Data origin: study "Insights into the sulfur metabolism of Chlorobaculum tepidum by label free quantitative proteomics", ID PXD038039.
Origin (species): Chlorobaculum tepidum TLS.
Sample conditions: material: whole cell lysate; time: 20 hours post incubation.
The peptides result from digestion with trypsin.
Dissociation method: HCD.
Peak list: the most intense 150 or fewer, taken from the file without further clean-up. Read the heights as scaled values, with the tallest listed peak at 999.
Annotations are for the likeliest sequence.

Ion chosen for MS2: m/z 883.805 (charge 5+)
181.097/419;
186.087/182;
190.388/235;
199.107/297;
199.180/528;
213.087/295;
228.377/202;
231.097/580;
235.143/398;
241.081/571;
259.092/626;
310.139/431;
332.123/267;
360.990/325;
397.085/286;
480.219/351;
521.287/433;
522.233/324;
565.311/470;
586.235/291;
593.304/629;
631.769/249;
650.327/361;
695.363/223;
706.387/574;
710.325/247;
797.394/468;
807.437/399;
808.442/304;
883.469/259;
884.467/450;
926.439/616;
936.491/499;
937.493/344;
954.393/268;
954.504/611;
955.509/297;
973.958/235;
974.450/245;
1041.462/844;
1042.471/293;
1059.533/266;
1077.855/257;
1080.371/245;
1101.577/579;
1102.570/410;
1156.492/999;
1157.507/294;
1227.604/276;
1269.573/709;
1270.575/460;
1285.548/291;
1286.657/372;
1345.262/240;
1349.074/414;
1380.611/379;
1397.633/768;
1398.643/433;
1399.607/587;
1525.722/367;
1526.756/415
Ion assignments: 181.097 PT-H2O internal | 186.087 AN internal | 199.107 PT internal | 199.180 a(2) | 213.087 TE-H2O internal | 231.097 TE internal | 241.081 EE-H2O internal | 259.092 EE internal | 480.219 INDH internal | 521.287 y(4) | 565.311 a(5) | 586.235 PTEEE internal | 593.304 b(5) | 650.327 y(5) | 706.387 b(6) | 797.394 y(6) | 807.437 b(7) | 808.442 b(7) M+1 | 926.439 y(7) | 936.491 b(8)-H2O | 937.493 b(8)-H2O M+1 | 954.504 b(8) | 955.509 b(8) M+1 | 973.958 y(15)^2 | 1041.462 y(8) | 1042.471 y(8) M+1 | 1101.577 b(9) | 1102.570 b(9) M+1 | 1156.492 y(9) | 1269.573 y(10) | 1270.575 y(10) M+1 | 1286.657 b(11) | 1349.074 y(21)^2 | 1380.611 y(11)-NH3 | 1397.633 y(11) | 1398.643 y(11) M+1 | 1399.607 y(22)^2 | 1525.722 y(12)
Hits:
1. IINDHITFFANFSPTEEEFSEEEYKQLDDEFESMRK [0.99]
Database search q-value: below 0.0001